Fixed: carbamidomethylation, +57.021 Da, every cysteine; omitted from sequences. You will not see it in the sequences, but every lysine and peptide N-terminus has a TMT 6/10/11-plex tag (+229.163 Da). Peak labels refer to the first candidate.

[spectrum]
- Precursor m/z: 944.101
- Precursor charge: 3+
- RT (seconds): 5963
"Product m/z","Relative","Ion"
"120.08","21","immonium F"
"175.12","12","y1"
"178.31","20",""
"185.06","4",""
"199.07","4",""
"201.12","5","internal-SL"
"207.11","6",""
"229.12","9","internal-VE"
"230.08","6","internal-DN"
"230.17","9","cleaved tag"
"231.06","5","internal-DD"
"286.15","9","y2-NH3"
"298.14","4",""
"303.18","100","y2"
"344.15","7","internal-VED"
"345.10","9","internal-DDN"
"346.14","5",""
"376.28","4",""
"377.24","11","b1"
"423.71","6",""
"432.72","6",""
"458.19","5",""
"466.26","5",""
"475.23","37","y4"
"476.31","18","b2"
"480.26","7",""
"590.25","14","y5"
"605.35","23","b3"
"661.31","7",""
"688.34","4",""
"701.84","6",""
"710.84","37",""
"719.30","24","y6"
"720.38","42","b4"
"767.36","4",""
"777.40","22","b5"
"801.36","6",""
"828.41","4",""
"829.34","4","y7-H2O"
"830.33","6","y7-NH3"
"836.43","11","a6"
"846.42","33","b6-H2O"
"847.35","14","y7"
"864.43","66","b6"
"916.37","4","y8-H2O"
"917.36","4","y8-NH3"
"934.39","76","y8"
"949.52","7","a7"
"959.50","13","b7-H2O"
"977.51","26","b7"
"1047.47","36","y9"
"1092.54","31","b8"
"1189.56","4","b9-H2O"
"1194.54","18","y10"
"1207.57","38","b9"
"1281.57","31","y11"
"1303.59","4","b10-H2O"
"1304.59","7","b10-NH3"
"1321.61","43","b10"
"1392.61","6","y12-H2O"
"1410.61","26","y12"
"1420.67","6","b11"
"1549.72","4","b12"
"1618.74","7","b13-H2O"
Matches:
* FVEDGSLDDNVESFLSQEDGDQR, confident
Calculated monoisotopic mass: 2829.2780 Da | Precursor neutral mass: 2829.281 Da | Order not fixed by the main ion series: G20-D21

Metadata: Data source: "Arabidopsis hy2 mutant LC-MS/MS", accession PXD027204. Origin (species): Arabidopsis thaliana. Recorded for this sample: strain: Col-4; material: seedlings; genotype: wild type; medium: half-strength Murashige and Skoog, 1% sucrose, agar; fraction: 5. Enzyme used for proteolysis: trypsin. The instrument was Orbitrap Fusion Lumos, and the fragmentation method was HCD.